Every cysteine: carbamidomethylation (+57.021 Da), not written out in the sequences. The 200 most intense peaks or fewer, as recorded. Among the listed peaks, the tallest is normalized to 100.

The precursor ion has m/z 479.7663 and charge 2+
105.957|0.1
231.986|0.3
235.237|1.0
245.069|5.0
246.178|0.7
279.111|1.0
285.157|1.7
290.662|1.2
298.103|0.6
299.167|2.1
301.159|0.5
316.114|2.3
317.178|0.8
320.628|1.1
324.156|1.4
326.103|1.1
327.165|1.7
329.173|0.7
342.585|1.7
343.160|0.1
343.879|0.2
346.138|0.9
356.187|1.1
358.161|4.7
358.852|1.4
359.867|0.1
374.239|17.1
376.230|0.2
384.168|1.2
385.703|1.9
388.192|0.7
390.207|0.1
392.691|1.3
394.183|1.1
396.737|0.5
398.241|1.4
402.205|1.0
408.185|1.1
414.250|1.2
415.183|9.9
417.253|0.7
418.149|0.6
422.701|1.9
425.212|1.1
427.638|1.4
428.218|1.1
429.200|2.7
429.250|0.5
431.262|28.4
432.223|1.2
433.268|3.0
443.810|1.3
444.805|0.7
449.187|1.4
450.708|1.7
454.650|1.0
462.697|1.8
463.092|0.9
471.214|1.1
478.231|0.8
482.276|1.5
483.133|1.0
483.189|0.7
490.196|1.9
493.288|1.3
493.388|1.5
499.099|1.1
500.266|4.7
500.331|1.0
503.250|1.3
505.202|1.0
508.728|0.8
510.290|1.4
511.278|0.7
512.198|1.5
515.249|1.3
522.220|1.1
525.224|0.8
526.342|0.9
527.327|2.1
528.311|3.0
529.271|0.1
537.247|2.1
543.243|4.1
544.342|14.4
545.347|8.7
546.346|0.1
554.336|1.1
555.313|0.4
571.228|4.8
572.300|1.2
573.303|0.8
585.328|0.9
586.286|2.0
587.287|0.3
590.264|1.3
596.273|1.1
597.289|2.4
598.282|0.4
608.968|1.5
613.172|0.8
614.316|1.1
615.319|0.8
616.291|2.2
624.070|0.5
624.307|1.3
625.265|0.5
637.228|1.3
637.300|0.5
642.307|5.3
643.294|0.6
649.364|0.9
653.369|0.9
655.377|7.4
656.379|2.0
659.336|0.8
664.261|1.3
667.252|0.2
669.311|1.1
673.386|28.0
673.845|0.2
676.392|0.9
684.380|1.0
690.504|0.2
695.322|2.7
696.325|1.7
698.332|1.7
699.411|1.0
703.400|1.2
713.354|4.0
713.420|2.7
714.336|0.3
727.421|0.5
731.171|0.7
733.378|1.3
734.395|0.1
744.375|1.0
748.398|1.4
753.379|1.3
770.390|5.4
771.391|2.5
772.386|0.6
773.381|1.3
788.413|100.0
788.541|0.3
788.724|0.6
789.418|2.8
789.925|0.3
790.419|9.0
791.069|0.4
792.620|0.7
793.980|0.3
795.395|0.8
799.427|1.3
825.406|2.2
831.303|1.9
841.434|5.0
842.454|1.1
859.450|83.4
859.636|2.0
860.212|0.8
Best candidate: VADEIGQVK
Match probability: 99%
Modified residues: none
Calculated mass: 957.5131 Da
Precursor mass error: +5.1 ppm
Intensity explained: 65%
Bond coverage: 7 of 8
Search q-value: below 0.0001
Neutral mass: 957.518 Da
Order not fixed by the main ion series: V8-K9
Peak assignments: y2 at 246.178 | y3 at 374.239 | y4 at 431.262 | y5 at 544.342 | y6 at 673.386 | y7 at 788.413 | y8 at 859.450 | b4 at 415.183 | b7 at 713.354 | y6-H2O at 655.377 | y7-H2O++ at 385.703 | y8-H2O at 841.434 | b8-NH3 at 795.395 | internal-GQV at 285.157 | internal-ADE-H2O at 298.103 | internal-ADE at 316.114 | internal-DEI at 358.161 | internal-IGQV at 398.241 | internal-ADEI at 429.200 | y5 iso1 at 545.347 | y5 iso2 at 546.346 | y6-H2O iso1 at 656.379 | y7 iso1 at 789.418

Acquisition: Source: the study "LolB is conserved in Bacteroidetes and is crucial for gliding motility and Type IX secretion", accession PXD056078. Sample source (organism): Flavobacterium johnsoniae. The proteins underwent trypsin digestion. The instrument used was timsTOF Pro.